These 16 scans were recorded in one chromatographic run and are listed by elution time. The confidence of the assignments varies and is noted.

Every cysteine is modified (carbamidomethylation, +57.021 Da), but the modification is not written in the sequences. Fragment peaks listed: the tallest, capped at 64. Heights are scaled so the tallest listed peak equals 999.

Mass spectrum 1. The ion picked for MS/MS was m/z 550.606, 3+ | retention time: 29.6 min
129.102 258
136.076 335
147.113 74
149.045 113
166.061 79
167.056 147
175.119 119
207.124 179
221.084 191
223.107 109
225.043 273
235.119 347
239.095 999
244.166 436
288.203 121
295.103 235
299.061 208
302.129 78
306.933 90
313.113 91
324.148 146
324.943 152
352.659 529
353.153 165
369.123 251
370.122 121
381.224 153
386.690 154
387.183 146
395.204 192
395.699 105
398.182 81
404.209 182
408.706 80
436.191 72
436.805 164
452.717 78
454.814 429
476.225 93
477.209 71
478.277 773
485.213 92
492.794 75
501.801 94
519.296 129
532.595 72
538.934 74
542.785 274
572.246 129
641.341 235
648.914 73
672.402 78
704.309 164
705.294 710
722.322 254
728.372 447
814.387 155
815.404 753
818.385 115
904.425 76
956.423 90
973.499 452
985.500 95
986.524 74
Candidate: QEVHGNGLSSYPHPK
Confidence: firm, 99%
Runners-up: none
PTMs: none | Backbone bonds with an ion: 8 of 14 | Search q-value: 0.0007
Fragment assignments:
* 129.10 = y(1)-H2O
* 136.08 = imm. Y
* 147.11 = y(1)
* 207.12 = internal PH-CO
* 235.12 = internal PH
* 244.17 = y(2)
* 324.15 = b(6)-H2O++
* 352.66 = b(7)-H2O++
* 353.15 = b(7)-NH3++
* 381.22 = y(3)
* 398.18 = internal YPH
* 452.72 = b(9)-H2O++
* 476.23 = b(4)-H2O
* 477.21 = b(4)-NH3
* 478.28 = y(4)
* 485.21 = internal SYPH
* 641.34 = y(5)
* 704.31 = b(7)-H2O
* 705.29 = b(7)-NH3
* 722.32 = b(7)
* 728.37 = y(6)
* 815.40 = y(7)
* 818.39 = b(8)-NH3
* 904.43 = b(9)-H2O

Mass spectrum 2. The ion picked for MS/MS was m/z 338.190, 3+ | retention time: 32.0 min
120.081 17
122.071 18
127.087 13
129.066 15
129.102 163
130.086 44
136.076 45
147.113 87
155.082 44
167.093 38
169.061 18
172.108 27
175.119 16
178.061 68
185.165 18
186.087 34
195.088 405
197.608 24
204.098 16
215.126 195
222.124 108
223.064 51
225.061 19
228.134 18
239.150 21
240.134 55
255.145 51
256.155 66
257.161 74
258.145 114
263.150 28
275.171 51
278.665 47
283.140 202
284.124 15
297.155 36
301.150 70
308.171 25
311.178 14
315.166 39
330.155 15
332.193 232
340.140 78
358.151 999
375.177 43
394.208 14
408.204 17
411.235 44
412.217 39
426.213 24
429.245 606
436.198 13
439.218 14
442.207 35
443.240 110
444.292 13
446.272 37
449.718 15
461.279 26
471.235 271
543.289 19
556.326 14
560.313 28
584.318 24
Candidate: GHYILPGQK
Confidence: firm, 99%
Runners-up: none
PTMs: none | Backbone bonds with an ion: 7 of 8 | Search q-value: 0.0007
Fragment assignments:
* 127.09 = internal PG-CO
* 129.10 = y(1)-H2O
* 130.09 = y(1)-NH3
* 136.08 = imm. Y
* 147.11 = y(1)
* 155.08 = internal PG
* 167.09 = a(2)
* 186.09 = internal GQ
* 195.09 = b(2)
* 215.13 = y(4)++
* 257.16 = y(2)-H2O
* 258.15 = y(2)-NH3
* 275.17 = y(2)
* 283.14 = internal PGQ
* 315.17 = y(3)-NH3
* 330.16 = a(3)
* 332.19 = y(3)
* 340.14 = b(3)-H2O
* 358.15 = b(3)
* 411.24 = y(4)-H2O
* 412.22 = y(4)-NH3
* 429.25 = y(4)
* 443.24 = a(4)
* 471.24 = b(4)
* 556.33 = a(5)
* 584.32 = b(5)

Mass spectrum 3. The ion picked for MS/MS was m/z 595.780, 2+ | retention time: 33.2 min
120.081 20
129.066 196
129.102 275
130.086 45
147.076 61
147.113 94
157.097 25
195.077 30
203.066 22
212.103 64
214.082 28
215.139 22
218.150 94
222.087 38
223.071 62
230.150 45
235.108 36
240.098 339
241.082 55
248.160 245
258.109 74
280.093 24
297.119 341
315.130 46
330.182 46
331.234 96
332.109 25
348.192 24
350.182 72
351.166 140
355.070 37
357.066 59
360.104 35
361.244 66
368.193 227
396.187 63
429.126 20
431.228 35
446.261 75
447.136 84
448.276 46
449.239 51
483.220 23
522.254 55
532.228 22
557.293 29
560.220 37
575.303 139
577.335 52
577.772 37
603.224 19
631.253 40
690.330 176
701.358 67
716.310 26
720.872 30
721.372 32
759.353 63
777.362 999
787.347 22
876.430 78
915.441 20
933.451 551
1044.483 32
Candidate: EQGVSDEDLAK
Confidence: firm, 99%
Runners-up: none
PTMs: none | Backbone bonds with an ion: 9 of 10 | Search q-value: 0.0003 | From protein: L-lactate dehydrogenase 1 (ldh1, P56512)
Fragment assignments:
* 129.10 = y(1)-H2O
* 130.09 = y(1)-NH3
* 147.11 = y(1)
* 157.10 = internal GV
* 203.07 = internal SD
* 218.15 = y(2)
* 240.10 = b(2)-H2O
* 241.08 = b(2)-NH3
* 258.11 = b(2)
* 297.12 = b(3)-H2O
* 315.13 = b(3)
* 331.23 = y(3)
* 332.11 = internal SDE
* 360.10 = internal DED
* 396.19 = b(4)-H2O
* 446.26 = y(4)
* 447.14 = internal SDED
* 483.22 = b(5)-H2O
* 522.25 = y(10)-H2O++
* 557.29 = y(5)-H2O
* 575.30 = y(5)
* 690.33 = y(6)
* 759.35 = y(7)-H2O
* 777.36 = y(7)
* 876.43 = y(8)
* 915.44 = y(9)-H2O
* 933.45 = y(9)
* 1044.48 = y(10)-NH3

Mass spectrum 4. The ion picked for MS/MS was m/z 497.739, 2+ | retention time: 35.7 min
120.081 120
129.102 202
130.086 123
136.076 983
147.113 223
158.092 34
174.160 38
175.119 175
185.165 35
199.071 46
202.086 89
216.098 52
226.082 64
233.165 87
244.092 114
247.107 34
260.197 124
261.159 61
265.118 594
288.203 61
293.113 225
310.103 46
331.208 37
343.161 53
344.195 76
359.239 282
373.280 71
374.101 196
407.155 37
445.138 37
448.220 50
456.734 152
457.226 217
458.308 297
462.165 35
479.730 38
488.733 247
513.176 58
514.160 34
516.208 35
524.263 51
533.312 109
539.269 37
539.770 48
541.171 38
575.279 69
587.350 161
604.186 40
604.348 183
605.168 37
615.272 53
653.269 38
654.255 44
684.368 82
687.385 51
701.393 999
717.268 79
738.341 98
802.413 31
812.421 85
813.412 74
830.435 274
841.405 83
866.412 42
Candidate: QDM(ox)ACLLK
Confidence: firm, 99%
Runners-up: none
PTMs: oxidation on M3 | Backbone bonds with an ion: 7 of 7 | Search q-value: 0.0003
Fragment assignments:
* 129.10 = y(1)-H2O
* 130.09 = y(1)-NH3
* 147.11 = y(1)
* 216.10 = a(2)
* 226.08 = b(2)-H2O
* 244.09 = b(2)
* 260.20 = y(2)
* 373.28 = y(3)
* 374.10 = b(3)-NH3
* 445.14 = b(4)-NH3
* 462.17 = b(4)
* 488.73 = parent-H2O++
* 533.31 = y(4)
* 604.19 = b(5)-H2O
* 604.35 = y(5)
* 605.17 = b(5)-NH3
* 687.39 = y(6)-CH4SO
* 717.27 = b(6)-H2O
* 802.41 = y(7)-CH4SO
* 866.41 = y(7)
Likely interfering peptide: YENEVALR (2+), giving y(1) 175.12, y(2) 288.20, b(2) 293.11, y(3) 359.24, b(3) 407.16, y(4) 458.31, y(5) 587.35, y(6) 701.39, y(7) 830.44

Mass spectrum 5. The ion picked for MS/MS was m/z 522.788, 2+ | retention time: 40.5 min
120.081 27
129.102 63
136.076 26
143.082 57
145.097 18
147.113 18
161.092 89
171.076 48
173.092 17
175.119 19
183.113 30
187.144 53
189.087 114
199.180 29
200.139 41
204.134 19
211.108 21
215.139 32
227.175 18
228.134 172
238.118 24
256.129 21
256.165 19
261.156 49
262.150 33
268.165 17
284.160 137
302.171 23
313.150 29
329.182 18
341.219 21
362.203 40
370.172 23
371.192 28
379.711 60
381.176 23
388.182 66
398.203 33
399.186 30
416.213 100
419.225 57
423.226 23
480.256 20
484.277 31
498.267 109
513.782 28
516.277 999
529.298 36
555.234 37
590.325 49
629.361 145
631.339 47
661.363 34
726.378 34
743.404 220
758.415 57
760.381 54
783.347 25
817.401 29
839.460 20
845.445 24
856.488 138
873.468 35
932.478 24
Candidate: STLNIPGTGGK
Confidence: firm, 99%
Runners-up: none
PTMs: none | Backbone bonds with an ion: 9 of 10 | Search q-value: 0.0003
Fragment assignments:
* 129.10 = y(1)-H2O
* 147.11 = y(1)
* 161.09 = a(2)
* 171.08 = b(2)-H2O
* 187.14 = internal TL-CO
* 189.09 = b(2)
* 200.14 = internal LN-CO
* 204.13 = y(2)
* 215.14 = internal TL
* 228.13 = internal LN
* 238.12 = internal PGT-H2O
* 256.13 = internal PGT
* 261.16 = y(3)
* 268.17 = internal IPG
* 284.16 = b(3)-H2O
* 302.17 = b(3)
* 313.15 = internal PGTG
* 329.18 = internal TLN
* 341.22 = internal LNI
* 362.20 = y(4)
* 370.17 = internal PGTGG
* 398.20 = b(4)-H2O
* 399.19 = b(4)-NH3
* 416.21 = b(4)
* 419.23 = y(5)
* 498.27 = y(6)-H2O
* 513.78 = parent-H2O++
* 516.28 = y(6)
* 529.30 = b(5)
* 629.36 = y(7)
* 726.38 = y(8)-NH3
* 743.40 = y(8)
* 839.46 = y(9)-NH3
* 856.49 = y(9)

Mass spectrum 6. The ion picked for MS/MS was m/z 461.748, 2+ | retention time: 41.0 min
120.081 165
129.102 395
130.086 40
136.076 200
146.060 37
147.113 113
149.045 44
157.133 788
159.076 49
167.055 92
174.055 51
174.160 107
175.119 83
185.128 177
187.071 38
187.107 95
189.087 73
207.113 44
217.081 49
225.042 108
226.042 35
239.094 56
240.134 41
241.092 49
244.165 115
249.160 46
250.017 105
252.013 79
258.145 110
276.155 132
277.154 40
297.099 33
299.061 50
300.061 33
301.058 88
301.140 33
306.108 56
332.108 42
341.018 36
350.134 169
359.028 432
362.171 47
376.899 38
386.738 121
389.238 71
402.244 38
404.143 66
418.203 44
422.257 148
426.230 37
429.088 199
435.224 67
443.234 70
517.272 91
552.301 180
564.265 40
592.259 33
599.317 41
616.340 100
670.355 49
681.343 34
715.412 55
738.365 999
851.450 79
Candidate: ALGEYLEK
Confidence: firm, 99%
Runners-up: none
PTMs: none | Backbone bonds with an ion: 7 of 7 | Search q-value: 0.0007
Fragment assignments:
* 129.10 = y(1)-H2O
* 130.09 = y(1)-NH3
* 136.08 = imm. Y
* 147.11 = y(1)
* 157.13 = a(2)
* 159.08 = internal GE-CO
* 185.13 = b(2)
* 187.07 = internal GE
* 249.16 = internal YL-CO
* 258.15 = y(2)-H2O
* 276.16 = y(2)
* 277.15 = internal YL
* 350.13 = internal GEY
* 389.24 = y(3)
* 426.23 = y(7)++
* 552.30 = y(4)
* 681.34 = y(5)
* 738.37 = y(6)
* 851.45 = y(7)

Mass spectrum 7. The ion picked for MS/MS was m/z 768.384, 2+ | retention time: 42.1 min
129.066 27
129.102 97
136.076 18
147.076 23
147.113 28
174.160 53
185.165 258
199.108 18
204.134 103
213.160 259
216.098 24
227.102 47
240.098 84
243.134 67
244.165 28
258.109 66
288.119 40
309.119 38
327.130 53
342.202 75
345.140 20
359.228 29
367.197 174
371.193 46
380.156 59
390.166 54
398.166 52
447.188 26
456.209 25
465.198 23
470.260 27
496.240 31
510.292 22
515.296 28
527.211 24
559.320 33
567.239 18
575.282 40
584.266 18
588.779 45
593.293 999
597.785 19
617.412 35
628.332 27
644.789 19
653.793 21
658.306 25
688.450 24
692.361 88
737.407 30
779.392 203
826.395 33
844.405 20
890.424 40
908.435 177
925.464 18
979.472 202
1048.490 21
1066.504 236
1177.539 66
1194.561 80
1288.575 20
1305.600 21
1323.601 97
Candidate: VLEQSAESVPEYGK
Confidence: firm, 99%
Runners-up: none
PTMs: none | Backbone bonds with an ion: 12 of 13 | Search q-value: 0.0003
Fragment assignments:
* 129.10 = y(1)-H2O
* 136.08 = imm. Y
* 147.11 = y(1)
* 185.17 = a(2)
* 199.11 = internal PE-CO
* 204.13 = y(2)
* 213.16 = b(2)
* 216.10 = internal QS
* 227.10 = internal PE
* 240.10 = internal EQ-H2O
* 243.13 = internal LE
* 258.11 = internal EQ
* 288.12 = internal SAE
* 327.13 = internal EQS-H2O
* 342.20 = b(3)
* 345.14 = internal EQS
* 367.20 = y(3)
* 371.19 = internal LEQ
* 390.17 = internal PEY
* 447.19 = internal PEYG
* 470.26 = b(4)
* 496.24 = y(4)
* 575.28 = y(5)-H2O
* 588.78 = y(11)-H2O++
* 593.29 = y(5)
* 597.79 = y(11)++
* 628.33 = b(6)
* 653.79 = y(12)-NH3++
* 692.36 = y(6)
* 779.39 = y(7)
* 826.40 = b(8)-H2O
* 844.41 = b(8)
* 890.42 = y(8)-H2O
* 908.44 = y(8)
* 925.46 = b(9)-H2O
* 979.47 = y(9)
* 1048.49 = y(10)-H2O
* 1066.50 = y(10)
* 1177.54 = y(11)-NH3
* 1194.56 = y(11)
* 1305.60 = y(12)-H2O
* 1323.60 = y(12)

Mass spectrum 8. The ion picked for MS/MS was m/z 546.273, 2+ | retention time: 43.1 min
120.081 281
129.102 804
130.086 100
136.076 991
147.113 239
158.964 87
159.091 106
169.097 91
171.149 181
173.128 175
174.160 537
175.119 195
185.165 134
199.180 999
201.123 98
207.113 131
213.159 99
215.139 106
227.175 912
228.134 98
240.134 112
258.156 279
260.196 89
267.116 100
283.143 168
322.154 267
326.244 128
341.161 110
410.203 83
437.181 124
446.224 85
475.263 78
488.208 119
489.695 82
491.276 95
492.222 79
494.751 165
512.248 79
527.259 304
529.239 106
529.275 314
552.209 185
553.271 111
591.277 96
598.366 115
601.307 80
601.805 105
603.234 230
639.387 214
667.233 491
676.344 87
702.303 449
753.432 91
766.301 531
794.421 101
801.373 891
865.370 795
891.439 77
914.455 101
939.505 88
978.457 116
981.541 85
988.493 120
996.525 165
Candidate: ILVVDDDM(ox)R
Confidence: firm, 99%
Runners-up: none
PTMs: oxidation on M8 | Backbone bonds with an ion: 8 of 8 | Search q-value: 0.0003
Fragment assignments:
* 175.12 = y(1)
* 199.18 = a(2)
* 227.18 = b(2)
* 258.16 = y(2)-CH4SO
* 322.15 = y(2)
* 326.24 = b(3)
* 437.18 = y(3)
* 488.21 = y(4)-CH4SO
* 552.21 = y(4)
* 603.23 = y(5)-CH4SO
* 667.23 = y(5)
* 702.30 = y(6)-CH4SO
* 766.30 = y(6)
* 801.37 = y(7)-CH4SO
* 865.37 = y(7)
* 914.46 = y(8)-CH4SO
* 978.46 = y(8)

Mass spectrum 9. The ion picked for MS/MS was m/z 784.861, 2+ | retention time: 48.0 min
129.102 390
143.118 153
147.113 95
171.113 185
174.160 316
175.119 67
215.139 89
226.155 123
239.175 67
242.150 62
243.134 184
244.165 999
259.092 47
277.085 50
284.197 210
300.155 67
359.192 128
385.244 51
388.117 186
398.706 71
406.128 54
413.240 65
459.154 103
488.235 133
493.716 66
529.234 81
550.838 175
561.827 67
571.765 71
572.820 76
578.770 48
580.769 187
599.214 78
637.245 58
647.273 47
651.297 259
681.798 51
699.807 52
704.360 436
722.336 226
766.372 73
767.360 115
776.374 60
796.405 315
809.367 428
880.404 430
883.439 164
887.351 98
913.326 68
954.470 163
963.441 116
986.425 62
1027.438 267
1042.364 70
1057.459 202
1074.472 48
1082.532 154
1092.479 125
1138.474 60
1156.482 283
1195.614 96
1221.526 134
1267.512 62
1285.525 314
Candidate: GLIEEM(ox)ASAYEDPK
Confidence: firm, 99%
Runners-up: none
PTMs: oxidation on M6 | Backbone bonds with an ion: 12 of 13 | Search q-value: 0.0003
Fragment assignments:
* 129.10 = y(1)-H2O
* 143.12 = a(2)
* 147.11 = y(1)
* 171.11 = b(2)
* 215.14 = internal IE-CO
* 226.16 = y(2)-H2O
* 243.13 = internal IE
* 244.17 = y(2)
* 259.09 = internal EE
* 277.09 = internal EM(ox)
* 284.20 = b(3)
* 359.19 = y(3)
* 385.24 = a(4)
* 388.12 = internal EEM(ox)-H2O
* 406.13 = internal EEM(ox)
* 413.24 = b(4)
* 488.24 = y(4)
* 651.30 = y(5)
* 699.81 = y(12)++
* 722.34 = y(6)
* 809.37 = y(7)
* 880.40 = y(8)
* 963.44 = y(9)-CH4SO
* 1027.44 = y(9)
* 1092.48 = y(10)-CH4SO
* 1138.47 = y(10)-H2O
* 1156.48 = y(10)
* 1221.53 = y(11)-CH4SO
* 1267.51 = y(11)-H2O
* 1285.53 = y(11)

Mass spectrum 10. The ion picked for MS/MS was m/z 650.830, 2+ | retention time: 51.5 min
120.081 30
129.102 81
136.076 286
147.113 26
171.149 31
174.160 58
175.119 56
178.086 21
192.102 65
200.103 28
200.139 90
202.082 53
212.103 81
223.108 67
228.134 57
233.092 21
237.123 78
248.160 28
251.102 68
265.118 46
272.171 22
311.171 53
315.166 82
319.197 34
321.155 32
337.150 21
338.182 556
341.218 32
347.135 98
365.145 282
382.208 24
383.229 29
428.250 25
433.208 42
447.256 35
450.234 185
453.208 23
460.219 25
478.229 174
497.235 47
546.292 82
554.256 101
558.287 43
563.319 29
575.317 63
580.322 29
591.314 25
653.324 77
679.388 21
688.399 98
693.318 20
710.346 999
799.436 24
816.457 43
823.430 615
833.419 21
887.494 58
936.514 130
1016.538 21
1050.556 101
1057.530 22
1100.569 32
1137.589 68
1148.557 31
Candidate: YSNLIGVTDYR
Confidence: fair, 70%
Runners-up: YSNLLGVTDYR (speculative, 25%)
Leucine and isoleucine cannot be told apart here.
Fragment assignments (best match):
* 136.08 = imm. Y
* 175.12 = y(1)
* 200.14 = internal NL-CO
* 202.08 = internal SN
* 223.11 = a(2)
* 228.13 = internal NL
* 233.09 = b(2)-H2O
* 251.10 = b(2)
* 315.17 = internal SNL
* 321.16 = y(2)-NH3
* 337.15 = a(3)
* 338.18 = y(2)
* 341.22 = internal NLI
* 347.14 = b(3)-H2O
* 365.15 = b(3)
* 428.25 = internal SNLI
* 450.23 = a(4)
* 453.21 = y(3)
* 460.22 = b(4)-H2O
* 478.23 = b(4)
* 554.26 = y(4)
* 563.32 = a(5)
* 591.31 = b(5)
* 653.32 = y(5)
* 693.32 = y(6)-NH3
* 710.35 = y(6)
* 823.43 = y(7)
* 936.51 = y(8)
* 1050.56 = y(9)
* 1137.59 = y(10)

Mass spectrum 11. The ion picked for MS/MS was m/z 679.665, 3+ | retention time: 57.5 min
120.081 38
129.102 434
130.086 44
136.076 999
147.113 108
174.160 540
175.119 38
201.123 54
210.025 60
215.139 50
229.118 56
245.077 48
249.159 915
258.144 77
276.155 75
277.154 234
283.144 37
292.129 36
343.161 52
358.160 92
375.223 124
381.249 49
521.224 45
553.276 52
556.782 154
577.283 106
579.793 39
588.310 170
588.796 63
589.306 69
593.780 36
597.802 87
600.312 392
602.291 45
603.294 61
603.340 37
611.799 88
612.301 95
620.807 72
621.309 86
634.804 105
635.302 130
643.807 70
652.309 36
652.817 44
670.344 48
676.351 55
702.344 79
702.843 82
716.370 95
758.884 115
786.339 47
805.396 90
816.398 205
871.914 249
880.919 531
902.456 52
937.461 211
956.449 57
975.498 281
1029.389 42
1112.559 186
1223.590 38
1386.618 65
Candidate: YLEDLYQHGIEVSDVEK
Confidence: firm, 99%
Runners-up: none
PTMs: none | Backbone bonds with an ion: 14 of 16 | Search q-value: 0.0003
Fragment assignments:
* 129.10 = y(1)-H2O
* 130.09 = y(1)-NH3
* 136.08 = imm. Y
* 147.11 = y(1)
* 201.12 = internal DL-CO
* 229.12 = internal DL
* 245.08 = internal ED
* 249.16 = a(2)
* 258.14 = y(2)-H2O
* 276.16 = y(2)
* 277.15 = b(2)
* 292.13 = internal YQ
* 358.16 = internal LED
* 375.22 = y(3)
* 521.22 = b(4)
* 556.78 = y(10)++
* 577.28 = y(5)
* 612.30 = y(11)-NH3++
* 620.81 = y(11)++
* 621.31 = y(11)++ isotope
* 676.35 = y(6)
* 702.34 = y(12)++
* 702.84 = y(12)++ isotope
* 758.88 = y(13)++
* 805.40 = y(7)
* 816.40 = y(14)++
* 871.91 = y(15)-H2O++
* 880.92 = y(15)++
* 937.46 = y(16)++
* 975.50 = y(9)
* 1112.56 = y(10)
* 1223.59 = y(11)-NH3

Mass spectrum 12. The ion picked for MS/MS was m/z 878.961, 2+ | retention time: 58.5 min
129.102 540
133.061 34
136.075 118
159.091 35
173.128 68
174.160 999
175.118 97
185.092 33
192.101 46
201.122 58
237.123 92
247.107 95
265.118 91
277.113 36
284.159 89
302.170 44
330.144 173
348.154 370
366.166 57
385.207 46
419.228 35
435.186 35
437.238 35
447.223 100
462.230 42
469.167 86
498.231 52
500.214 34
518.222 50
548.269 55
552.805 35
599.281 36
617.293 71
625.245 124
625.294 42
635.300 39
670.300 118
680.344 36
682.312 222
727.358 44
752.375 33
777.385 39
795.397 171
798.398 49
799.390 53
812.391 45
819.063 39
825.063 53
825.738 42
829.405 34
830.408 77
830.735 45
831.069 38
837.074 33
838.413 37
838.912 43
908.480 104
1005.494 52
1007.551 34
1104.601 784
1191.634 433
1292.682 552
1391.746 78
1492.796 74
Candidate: YTTVTSPVIIGYTADR
Confidence: firm, 99%
Runners-up: none
PTMs: none | Backbone bonds with an ion: 12 of 15 | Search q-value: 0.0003
Fragment assignments:
* 136.08 = imm. Y
* 173.13 = internal TV-CO
* 175.12 = y(1)
* 185.09 = internal SP
* 201.12 = internal TV
* 237.12 = a(2)
* 247.11 = b(2)-H2O
* 265.12 = b(2)
* 284.16 = internal SPV
* 302.17 = internal TTV
* 348.15 = b(3)-H2O
* 366.17 = b(3)
* 385.21 = internal VTSP
* 447.22 = b(4)-H2O
* 462.23 = y(4)
* 548.27 = b(5)-H2O
* 552.81 = y(10)++
* 625.29 = y(5)
* 635.30 = b(6)-H2O
* 682.31 = y(6)
* 777.39 = y(7)-H2O
* 795.40 = y(7)
* 908.48 = y(8)
* 1007.55 = y(9)
* 1104.60 = y(10)
* 1191.63 = y(11)
* 1292.68 = y(12)
* 1391.75 = y(13)
* 1492.80 = y(14)

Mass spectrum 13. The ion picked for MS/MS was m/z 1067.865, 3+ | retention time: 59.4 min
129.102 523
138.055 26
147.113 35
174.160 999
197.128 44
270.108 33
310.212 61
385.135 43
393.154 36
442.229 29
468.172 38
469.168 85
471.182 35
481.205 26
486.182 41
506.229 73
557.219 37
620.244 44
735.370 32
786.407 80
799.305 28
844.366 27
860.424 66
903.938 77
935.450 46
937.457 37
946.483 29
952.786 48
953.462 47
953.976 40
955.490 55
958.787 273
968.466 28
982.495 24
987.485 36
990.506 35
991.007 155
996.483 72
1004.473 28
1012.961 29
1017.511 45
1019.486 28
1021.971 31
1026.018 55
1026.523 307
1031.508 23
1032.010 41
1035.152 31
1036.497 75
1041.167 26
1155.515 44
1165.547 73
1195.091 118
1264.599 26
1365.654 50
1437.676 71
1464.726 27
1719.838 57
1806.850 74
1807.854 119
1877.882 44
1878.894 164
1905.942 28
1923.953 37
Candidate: ITLPGDDTPTDAVVSPSAVTVETAETKPM(ox)DK
Confidence: good, 90%
Runners-up: none
PTMs: oxidation on M29 | Backbone bonds with an ion: 15 of 30 | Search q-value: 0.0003
Fragment assignments:
* 129.10 = y(1)-H2O
* 147.11 = y(1)
* 197.13 = b(2)-H2O
* 270.11 = internal PGD
* 310.21 = b(3)-H2O
* 385.14 = internal PGDD
* 442.23 = y(4)-CH4SO
* 486.18 = internal PGDDT
* 506.23 = y(4)
* 735.37 = y(6)
* 860.42 = y(16)++
* 903.94 = y(17)++
* 935.45 = y(8)
* 953.46 = y(18)++
* 958.79 = y(28)+++
* 996.48 = y(29)+++
* 1036.50 = y(9)
* 1165.55 = y(10)
* 1195.09 = y(23)++
* 1264.60 = y(11)
* 1365.65 = y(12)
* 1437.68 = y(28)++
* 1464.73 = y(13)
* 1719.84 = y(16)
* 1806.85 = y(17)
* 1807.85 = y(17) isotope
* 1905.94 = y(18)

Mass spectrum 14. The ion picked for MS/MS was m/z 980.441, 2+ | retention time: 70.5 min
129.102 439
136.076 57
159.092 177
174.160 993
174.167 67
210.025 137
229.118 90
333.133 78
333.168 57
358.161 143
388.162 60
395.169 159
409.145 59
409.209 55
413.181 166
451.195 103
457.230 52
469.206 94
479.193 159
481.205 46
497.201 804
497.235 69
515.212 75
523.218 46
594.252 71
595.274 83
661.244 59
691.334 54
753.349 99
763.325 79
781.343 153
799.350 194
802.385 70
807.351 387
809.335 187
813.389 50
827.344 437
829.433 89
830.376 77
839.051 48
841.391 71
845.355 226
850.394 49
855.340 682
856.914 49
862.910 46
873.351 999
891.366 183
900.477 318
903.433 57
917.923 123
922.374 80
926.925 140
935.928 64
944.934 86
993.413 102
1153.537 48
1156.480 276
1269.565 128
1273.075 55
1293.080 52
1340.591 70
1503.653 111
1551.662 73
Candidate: LDEVYALYADPDADFDK
Confidence: good, 90%
Runners-up: none
PTMs: none | Backbone bonds with an ion: 11 of 16 | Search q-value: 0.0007
Fragment assignments:
* 129.10 = y(1)-H2O
* 136.08 = imm. Y
* 229.12 = b(2)
* 358.16 = b(3)
* 409.21 = y(3)
* 457.23 = b(4)
* 595.27 = y(5)
* 691.33 = b(6)
* 807.35 = y(7)
* 922.37 = y(8)
* 993.41 = y(9)
* 1153.54 = b(10)
* 1156.48 = y(10)
* 1269.57 = y(11)
* 1340.59 = y(12)
* 1503.65 = y(13)
* 1551.66 = b(14)

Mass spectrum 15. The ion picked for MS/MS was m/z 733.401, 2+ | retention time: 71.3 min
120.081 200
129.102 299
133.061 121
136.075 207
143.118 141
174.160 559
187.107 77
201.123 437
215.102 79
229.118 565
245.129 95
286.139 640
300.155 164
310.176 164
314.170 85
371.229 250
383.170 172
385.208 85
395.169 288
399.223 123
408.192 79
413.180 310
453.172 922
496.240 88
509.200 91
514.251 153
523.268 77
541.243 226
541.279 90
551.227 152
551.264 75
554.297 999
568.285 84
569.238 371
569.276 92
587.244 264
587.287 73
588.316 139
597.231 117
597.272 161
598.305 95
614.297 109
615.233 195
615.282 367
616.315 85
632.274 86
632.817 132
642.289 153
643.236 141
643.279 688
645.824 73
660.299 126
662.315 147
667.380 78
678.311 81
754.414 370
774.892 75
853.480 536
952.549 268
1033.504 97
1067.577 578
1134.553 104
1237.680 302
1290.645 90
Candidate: VEGIDVVSLPFYK
Confidence: firm, 99%
Runners-up: none
PTMs: none | Backbone bonds with an ion: 9 of 12 | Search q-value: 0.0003
Fragment assignments:
* 120.08 = imm. F
* 129.10 = y(1)-H2O
* 136.08 = imm. Y
* 201.12 = a(2)
* 229.12 = b(2)
* 286.14 = b(3)
* 300.16 = internal EGI
* 310.18 = y(2)
* 314.17 = internal DVV
* 371.23 = a(4)
* 385.21 = internal GIDV
* 399.22 = b(4)
* 408.19 = internal PFY
* 496.24 = b(5)-H2O
* 514.25 = b(5)
* 554.30 = y(4)
* 667.38 = y(5)
* 754.41 = y(6)
* 853.48 = y(7)
* 952.55 = y(8)
* 1067.58 = y(9)
* 1237.68 = y(11)

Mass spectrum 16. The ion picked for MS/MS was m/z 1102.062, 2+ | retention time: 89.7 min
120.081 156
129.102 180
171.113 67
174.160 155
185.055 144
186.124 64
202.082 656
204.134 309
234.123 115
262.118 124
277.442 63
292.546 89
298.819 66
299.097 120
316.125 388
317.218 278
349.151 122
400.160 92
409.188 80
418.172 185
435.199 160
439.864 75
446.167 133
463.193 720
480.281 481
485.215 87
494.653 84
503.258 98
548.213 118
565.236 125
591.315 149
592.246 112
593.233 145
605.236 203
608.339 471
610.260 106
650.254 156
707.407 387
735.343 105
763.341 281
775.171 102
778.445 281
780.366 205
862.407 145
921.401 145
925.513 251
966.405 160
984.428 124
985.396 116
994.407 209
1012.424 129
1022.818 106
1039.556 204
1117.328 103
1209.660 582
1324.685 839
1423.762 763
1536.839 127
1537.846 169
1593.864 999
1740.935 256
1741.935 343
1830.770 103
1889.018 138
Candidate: NSNFFGLVDGLNFAVQYLGK
Confidence: firm, 99%
Runners-up: none
PTMs: none | Backbone bonds with an ion: 16 of 19 | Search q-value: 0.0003
Fragment assignments:
* 120.08 = imm. F
* 129.10 = y(1)-H2O
* 171.11 = internal GL
* 185.06 = b(2)-NH3
* 186.12 = y(2)-H2O
* 202.08 = b(2)
* 204.13 = y(2)
* 234.12 = internal NF-CO
* 262.12 = internal NF
* 299.10 = b(3)-NH3
* 316.13 = b(3)
* 317.22 = y(3)
* 349.15 = internal SNF
* 409.19 = internal NFF
* 435.20 = a(4)
* 446.17 = b(4)-NH3
* 463.19 = b(4)
* 480.28 = y(4)
* 591.32 = y(5)-NH3
* 592.25 = b(5)-H2O
* 593.23 = b(5)-NH3
* 608.34 = y(5)
* 610.26 = b(5)
* 650.25 = b(6)-NH3
* 707.41 = y(6)
* 763.34 = b(7)-NH3
* 778.45 = y(7)
* 780.37 = b(7)
* 862.41 = b(8)-NH3
* 925.51 = y(8)
* 1039.56 = y(9)
* 1209.66 = y(11)
* 1324.69 = y(12)
* 1423.76 = y(13)
* 1536.84 = y(14)
* 1537.85 = y(14) isotope
* 1593.86 = y(15)
* 1740.94 = y(16)
* 1741.94 = y(16) isotope

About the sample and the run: For digestion, trypsin was used. Mass spectrometer used: Q Exactive HF.